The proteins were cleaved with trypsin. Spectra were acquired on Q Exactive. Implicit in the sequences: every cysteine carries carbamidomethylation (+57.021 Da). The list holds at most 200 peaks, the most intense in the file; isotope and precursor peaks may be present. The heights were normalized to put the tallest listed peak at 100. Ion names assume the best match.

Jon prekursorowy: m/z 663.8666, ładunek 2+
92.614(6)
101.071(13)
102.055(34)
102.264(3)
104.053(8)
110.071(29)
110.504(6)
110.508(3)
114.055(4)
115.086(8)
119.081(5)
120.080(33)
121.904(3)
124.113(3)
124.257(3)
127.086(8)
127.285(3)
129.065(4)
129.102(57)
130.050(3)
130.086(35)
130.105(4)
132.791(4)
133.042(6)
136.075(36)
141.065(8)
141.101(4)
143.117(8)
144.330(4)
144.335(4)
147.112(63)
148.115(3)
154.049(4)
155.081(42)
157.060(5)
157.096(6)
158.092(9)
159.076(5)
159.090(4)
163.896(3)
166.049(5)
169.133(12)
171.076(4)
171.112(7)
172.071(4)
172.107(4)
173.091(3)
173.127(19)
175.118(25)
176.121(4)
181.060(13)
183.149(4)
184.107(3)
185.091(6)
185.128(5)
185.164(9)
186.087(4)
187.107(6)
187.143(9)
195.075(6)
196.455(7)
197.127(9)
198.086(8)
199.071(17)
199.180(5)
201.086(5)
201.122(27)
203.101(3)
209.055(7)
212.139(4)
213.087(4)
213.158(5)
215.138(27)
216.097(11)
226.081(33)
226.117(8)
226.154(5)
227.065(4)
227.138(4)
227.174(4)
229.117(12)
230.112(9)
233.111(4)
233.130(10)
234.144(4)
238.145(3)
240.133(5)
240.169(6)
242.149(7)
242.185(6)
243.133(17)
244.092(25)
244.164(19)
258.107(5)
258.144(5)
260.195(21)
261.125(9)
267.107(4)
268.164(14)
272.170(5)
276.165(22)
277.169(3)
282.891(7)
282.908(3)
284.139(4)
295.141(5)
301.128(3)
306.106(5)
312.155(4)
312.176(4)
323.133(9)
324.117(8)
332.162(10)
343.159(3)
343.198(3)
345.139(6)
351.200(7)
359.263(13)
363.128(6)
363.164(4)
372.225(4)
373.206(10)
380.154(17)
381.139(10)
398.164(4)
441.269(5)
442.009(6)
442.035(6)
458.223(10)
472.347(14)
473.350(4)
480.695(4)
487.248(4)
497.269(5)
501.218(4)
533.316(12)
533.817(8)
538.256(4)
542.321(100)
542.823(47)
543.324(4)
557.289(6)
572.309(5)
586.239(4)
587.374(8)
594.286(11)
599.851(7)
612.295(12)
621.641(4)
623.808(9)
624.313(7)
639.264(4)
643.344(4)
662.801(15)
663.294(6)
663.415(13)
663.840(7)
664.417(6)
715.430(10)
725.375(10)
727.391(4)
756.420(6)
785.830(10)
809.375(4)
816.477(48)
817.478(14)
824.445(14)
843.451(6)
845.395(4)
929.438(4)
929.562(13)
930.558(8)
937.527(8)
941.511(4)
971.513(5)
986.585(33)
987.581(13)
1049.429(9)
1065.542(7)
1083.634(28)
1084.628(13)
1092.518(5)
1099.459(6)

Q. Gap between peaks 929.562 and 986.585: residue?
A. A residue mass of 57.021, that of glycine (G), matches the observed gap of 57.023.

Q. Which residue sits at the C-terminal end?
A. Lysine, K.

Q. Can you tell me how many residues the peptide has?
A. The peptide has 12 residues.

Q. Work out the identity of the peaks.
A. y1 +K 147.11 | y2 +I 260.20 | y3 +V 359.26 | y4 +I 472.35 | y5 +D 587.37 | y6 +Q 715.43 | y7 +T 816.48 | y8 +L 929.56 | y9 +G 986.59 | y10 +P 1083.63 | y10^2+ 542.32 | b2 +EN 244.09 | b4 +PG 398.16 | b6 +LT 612.30 | y1-H2O 129.10 | y1-NH3 130.09 | y2-H2O 242.19 | y10-H2O^2+ 533.32 | b2-H2O 226.08 | b2-NH3 227.07 | b3-H2O 323.13 | b3-NH3 324.12 | b4-H2O 380.15 | b4-NH3 381.14 | b6-H2O 594.29 | a1 102.06 | a2 216.10 | internal PG-CO 127.09 | internal GL-CO 143.12 | internal PG 155.08 | internal GL 171.11 | internal IV-CO 185.16 | internal LT-CO 187.14 | internal LT-H2O 197.13 | internal DI-CO 201.12 | internal IV 213.16 | internal LT 215.14 | internal DI 229.12 | internal TQ 230.11 | internal PGL 268.16 | internal LTQ 343.20 | internal TQD 345.14 | internal DIVI 441.27 | internal LTQD 458.22 | internal PGLTQ 497.27 | imm. Q 101.07 | y1-H2O iso1 130.11 | y1 iso1 148.12 | y4 iso1 473.35 | y10-H2O^2+ iso1 533.82 | y10^2+ iso1 542.82 | y10^2+ iso2 543.32 | y7 iso1 817.48 | y8 iso1 930.56 | y9 iso1 987.58

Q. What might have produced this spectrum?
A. ENPGLTQDIVIK, secure

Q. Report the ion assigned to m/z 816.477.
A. m/z 816.477 is assigned as y7, that is, the last 7 residues (TQDIVIK), charge 1+.

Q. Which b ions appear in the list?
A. b2, b4 and b6.

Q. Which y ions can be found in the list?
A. y1, y2, y3, y4, y5, y6, y7, y8, y9 and y10.

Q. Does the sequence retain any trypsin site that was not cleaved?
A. No site was missed.